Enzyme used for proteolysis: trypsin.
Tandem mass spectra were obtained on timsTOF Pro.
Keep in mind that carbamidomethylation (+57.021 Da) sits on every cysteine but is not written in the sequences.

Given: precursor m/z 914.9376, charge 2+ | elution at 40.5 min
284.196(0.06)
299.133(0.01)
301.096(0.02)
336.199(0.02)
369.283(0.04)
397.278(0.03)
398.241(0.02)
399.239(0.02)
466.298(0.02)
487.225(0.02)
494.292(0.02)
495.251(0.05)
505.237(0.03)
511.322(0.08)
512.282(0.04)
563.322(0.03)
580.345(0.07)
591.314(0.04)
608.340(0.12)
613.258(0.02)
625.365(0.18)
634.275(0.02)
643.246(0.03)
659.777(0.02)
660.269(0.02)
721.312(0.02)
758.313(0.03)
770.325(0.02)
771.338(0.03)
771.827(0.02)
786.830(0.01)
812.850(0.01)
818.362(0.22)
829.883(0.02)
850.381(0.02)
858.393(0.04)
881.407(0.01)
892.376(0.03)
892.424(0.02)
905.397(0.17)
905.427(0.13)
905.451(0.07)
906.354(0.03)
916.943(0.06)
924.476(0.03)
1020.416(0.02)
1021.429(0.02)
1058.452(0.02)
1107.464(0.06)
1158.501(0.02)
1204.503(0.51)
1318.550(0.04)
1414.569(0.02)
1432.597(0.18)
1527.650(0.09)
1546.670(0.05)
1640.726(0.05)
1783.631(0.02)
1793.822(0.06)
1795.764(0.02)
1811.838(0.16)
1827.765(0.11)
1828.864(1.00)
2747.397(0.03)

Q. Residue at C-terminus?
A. Arginine, written R.

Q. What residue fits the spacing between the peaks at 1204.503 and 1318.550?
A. Observed 114.047, residue mass 114.043, matched to asparagine (N).

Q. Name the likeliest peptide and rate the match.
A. LGLINNPSDSPSEENSR (0.99)

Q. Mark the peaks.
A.
ion	m/z
p+	1828.864
y11+	1204.503
y7+	818.362
b6+	625.365
y13+	1432.597
y8+	905.397
b6-NH3+	608.340
y14-H2O+	1527.650
b5+	511.322
y10+	1107.464
b3+	284.196
y12+	1318.550
y16++	858.393
a4+	369.283
y4+	505.237
b9+	924.476
b4+	397.278
y13-H2O+	1414.569
y9+	1020.416
y6+	721.312
b5-NH3+	494.292
y5+	634.275
y12++	659.777
y4-H2O+	487.225
GLIN internal	398.241
y15++	829.883
NPS internal	299.133

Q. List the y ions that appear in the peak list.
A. y4, y5, y6, y7, y8, y9, y10, y11, y12, y13, y15 and y16.

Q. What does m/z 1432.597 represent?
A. m/z: 1432.597 | Ion: y13+ | Description: the last 13 residues (NNPSDSPSEENSR), charge 1+

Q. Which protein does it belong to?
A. UDP-glucose ceramide glucosyltransferase-like 1 (A0A8C7VCZ6, Oncorhynchus mykiss), residues 788 to 804; number of other genes with the same peptide: 3.

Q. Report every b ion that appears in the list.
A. b3, b4, b5, b6 and b9.